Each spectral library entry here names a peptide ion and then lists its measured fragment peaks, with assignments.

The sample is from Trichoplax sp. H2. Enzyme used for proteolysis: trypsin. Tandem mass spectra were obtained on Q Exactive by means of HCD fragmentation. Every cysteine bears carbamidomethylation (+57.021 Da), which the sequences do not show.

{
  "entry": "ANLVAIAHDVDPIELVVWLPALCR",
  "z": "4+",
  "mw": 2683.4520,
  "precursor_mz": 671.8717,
  "peak_list": [[185.164, 22], [186.086, 196, "b2"], [187.086, 25], [197.126, 16], [199.179, 16], [211.143, 25, "internal PI"], [215.138, 26, "internal IE-CO"], [234.123, 15], [243.131, 23, "internal IE"], [254.148, 19], [261.973, 15], [272.174, 68], [282.179, 16, "internal LPA"], [283.139, 17], [286.154, 62, "internal VW"], [299.170, 112, "b3"], [308.664, 194, "y5++"], [318.122, 20, "y2-NH3"], [340.185, 163, "internal PIE"], [353.216, 80], [365.206, 18, "y6++"], [381.211, 18, "b4-NH3"], [398.238, 28, "b4"], [448.233, 51, "y3"], [453.265, 27, "internal PIEL"], [455.210, 22, "internal DPIE"], [519.268, 64, "y4"], [531.268, 29], [587.808, 57], [599.294, 63, "y5-NH3"], [608.815, 116, "b12++"], [616.320, 1000, "y5"], [637.341, 102], [651.367, 26], [665.360, 22, "b13++"], [693.880, 18], [694.363, 21], [720.871, 17, "b14-H2O++"], [722.340, 20], [729.406, 126, "y6"], [729.878, 133, "b14++"], [730.391, 126], [778.406, 20], [786.419, 58, "b15++"], [821.406, 22], [834.430, 15], [877.445, 23], [915.483, 235, "y7"], [917.496, 17], [934.518, 15], [956.975, 26], [1004.546, 23, "b10"], [1014.547, 115, "y8"], [1061.517, 29], [1101.572, 17, "b11-H2O"], [1119.578, 169, "b11"], [1145.644, 19], [1216.622, 19, "b12"], [1273.675, 17], [1458.751, 18, "b14"], [1459.756, 20, "b14 iso1"], [1787.706, 15], [2289.292, 16], [2323.832, 16]]
}
Certainty: secure, 99%